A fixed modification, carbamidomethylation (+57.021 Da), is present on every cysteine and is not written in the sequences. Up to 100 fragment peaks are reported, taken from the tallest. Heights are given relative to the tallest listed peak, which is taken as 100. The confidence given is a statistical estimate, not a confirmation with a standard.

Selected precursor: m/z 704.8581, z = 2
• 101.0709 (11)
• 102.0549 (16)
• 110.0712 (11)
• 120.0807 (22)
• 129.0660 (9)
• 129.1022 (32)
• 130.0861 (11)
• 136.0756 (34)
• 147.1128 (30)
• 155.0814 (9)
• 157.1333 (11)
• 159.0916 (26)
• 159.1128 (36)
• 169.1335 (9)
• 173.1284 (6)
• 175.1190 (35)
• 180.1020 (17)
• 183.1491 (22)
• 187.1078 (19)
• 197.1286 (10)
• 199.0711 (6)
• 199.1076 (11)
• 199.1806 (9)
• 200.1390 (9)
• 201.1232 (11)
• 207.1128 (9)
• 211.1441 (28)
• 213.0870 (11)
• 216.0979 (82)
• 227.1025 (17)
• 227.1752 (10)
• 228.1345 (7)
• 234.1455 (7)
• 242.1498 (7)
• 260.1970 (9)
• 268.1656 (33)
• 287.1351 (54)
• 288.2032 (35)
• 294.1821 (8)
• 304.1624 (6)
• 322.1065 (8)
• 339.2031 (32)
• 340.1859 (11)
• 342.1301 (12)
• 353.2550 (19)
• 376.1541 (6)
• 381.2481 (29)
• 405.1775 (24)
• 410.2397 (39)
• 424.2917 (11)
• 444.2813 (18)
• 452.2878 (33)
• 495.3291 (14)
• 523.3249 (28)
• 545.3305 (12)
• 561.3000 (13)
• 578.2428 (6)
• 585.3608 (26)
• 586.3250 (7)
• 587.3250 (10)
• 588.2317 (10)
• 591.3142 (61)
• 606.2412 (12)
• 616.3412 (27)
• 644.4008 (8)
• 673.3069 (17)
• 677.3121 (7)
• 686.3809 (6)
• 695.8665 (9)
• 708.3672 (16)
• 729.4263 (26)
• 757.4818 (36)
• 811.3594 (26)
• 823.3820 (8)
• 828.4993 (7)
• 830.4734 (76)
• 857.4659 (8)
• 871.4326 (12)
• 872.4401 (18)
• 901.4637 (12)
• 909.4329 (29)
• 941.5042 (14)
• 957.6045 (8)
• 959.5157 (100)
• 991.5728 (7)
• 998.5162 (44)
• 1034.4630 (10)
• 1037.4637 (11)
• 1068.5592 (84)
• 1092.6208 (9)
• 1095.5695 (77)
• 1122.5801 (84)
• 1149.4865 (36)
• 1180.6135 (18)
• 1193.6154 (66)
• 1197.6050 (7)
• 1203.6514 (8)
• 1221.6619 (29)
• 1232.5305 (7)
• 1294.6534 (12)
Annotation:
ion	m/z
imm(E)	102.0549
imm(Y)	136.0756
y1+	175.1190
b2-NH3+	199.0711
b2+	216.0979
b3+	287.1351
y5+	616.3412
y6+	729.4263
y7+	830.4734
y8-H2O+	941.5042
y8+	959.5157
y9+	1122.5801
y10+	1193.6154
Best hit: TNAYETLNEVVR
Confidence: very strong
Next best: none
PTMs: none
Formula: C60H97N17O22
Error: +1.6 ppm
Cleavages seen: 7 of 11
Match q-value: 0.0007
Precursor neutral mass: 1407.702 Da

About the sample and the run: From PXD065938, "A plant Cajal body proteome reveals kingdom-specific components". Source organism: Nicotiana benthamiana. Sample details: material: leaf nuclear fractions and isolated Cajal bodies; extract: fluorescence-activated sorted nuclei and particles, crosslink reversed; method: label-free, Orbitrap Exploris 480, top20 HCD; pooled peak list. Digested with trypsin. Processing: isotope clusters collapsed and converted to charge 1; other peaks left as measured.